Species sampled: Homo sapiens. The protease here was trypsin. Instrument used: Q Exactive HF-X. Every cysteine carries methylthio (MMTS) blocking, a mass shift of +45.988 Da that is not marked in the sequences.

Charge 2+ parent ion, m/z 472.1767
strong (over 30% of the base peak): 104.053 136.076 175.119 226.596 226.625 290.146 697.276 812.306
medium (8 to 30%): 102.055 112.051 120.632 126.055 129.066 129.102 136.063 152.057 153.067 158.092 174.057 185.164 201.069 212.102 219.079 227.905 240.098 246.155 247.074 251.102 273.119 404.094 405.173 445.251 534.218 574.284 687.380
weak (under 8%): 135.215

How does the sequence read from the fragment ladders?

The precursor ion (m/z 472.1767, charge 2+) has a neutral mass of 942.339 Da.

y ions in order from the C-terminus, measured from water plus a proton (19.018):
y1 175.119: +156.101 = R
y2 290.146: +115.027 = D
y3 405.173: +115.027 = D
y4 534.218: +129.045 = E
y5 697.276: +163.058 = Y
y6 812.306: +115.030 = D
What is left from the last y ion to MH+: 131.04 = M

With a calculated mass of 942.339 Da, MDYEDDR is the matched peptide.

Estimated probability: 99%
Annotated peaks:
mz,ion
102.055,imm E
104.053,imm M
136.076,imm Y
158.092,y1-NH3
175.119,y1
219.079,a2
247.074,b2
273.119,y2-NH3
290.146,y2
405.173,y3
534.218,y4
697.276,y5
812.306,y6